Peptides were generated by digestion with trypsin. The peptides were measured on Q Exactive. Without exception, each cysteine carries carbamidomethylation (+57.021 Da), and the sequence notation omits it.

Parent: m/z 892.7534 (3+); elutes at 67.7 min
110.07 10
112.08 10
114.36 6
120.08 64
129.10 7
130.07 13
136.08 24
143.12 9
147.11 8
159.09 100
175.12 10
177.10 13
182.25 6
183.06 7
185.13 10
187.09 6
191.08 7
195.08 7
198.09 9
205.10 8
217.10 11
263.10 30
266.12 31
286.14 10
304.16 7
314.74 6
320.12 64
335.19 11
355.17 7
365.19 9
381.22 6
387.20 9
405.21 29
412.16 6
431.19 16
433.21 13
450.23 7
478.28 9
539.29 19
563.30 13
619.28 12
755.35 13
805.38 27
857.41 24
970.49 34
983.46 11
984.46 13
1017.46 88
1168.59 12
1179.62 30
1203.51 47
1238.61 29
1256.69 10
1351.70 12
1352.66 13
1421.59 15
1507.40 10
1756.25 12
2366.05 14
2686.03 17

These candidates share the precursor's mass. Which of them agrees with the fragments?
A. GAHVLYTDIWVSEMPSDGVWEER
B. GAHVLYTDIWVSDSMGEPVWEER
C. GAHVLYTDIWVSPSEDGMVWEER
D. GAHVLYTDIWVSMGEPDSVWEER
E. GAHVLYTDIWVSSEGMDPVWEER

D, GAHVLYTDIWVSMGEPDSVWEER. Matched ions (b and y): 10 for A, 10 for B, 10 for C, 13 for D and 10 for E.

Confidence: 99%
Fragment assignments: 175.12 y1, 304.16 y2, 433.21 y3, 619.28 y4, 805.38 y6, 1017.46 y8, 1203.51 y10, 1421.59 y12, 266.12 b3, 365.19 b4, 478.28 b5, 857.41 b8, 970.49 b9, 110.07 imm(H), 136.08 imm(Y), 159.09 imm(W)